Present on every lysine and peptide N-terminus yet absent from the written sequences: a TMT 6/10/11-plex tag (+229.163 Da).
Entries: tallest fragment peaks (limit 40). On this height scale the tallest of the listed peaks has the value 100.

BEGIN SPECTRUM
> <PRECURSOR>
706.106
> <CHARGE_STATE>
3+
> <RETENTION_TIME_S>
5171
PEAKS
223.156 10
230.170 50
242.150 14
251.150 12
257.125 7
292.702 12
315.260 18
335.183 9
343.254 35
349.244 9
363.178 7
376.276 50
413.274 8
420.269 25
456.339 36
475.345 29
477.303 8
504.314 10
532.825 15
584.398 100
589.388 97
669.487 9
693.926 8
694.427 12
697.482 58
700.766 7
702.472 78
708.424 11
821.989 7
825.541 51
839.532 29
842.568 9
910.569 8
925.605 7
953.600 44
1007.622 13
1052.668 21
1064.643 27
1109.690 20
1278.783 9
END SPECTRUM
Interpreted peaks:
223.156,internal HL-CO
230.170,cleaved tag
242.150,internal IQ
251.150,internal HL
257.125,internal QQ
315.260,a1
343.254,b1
363.178,internal GPAH
376.276,y1
420.269,y5++
456.339,b2
475.345,y2
504.314,y7++
532.825,y8++
584.398,b3
589.388,y3
669.487,a4
697.482,b4
702.472,y4
825.541,b5
839.532,y5
910.569,y6
925.605,a6
953.600,b6
1007.622,y7
1052.668,b7
1064.643,y8
1109.690,b8
Call: IIQIQQVGPAHLNVK - 99%
PTMs: only the fixed ones; Intensity explained: 89%; Species: Drosophila melanogaster; Measured neutral mass: 2115.296 Da

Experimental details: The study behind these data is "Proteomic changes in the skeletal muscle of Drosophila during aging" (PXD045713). Source species: Drosophila melanogaster. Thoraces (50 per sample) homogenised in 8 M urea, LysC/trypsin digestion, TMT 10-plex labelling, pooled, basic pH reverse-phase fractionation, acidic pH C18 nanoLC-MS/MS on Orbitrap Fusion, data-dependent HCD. The sample: run type: fraction series; strain: w1118; material: thorax (skeletal muscle), male; mixed conditions: age 1 week and 8 weeks; fraction: 12. Digest: trypsin. How were the spectra acquired? On Orbitrap Fusion, using HCD.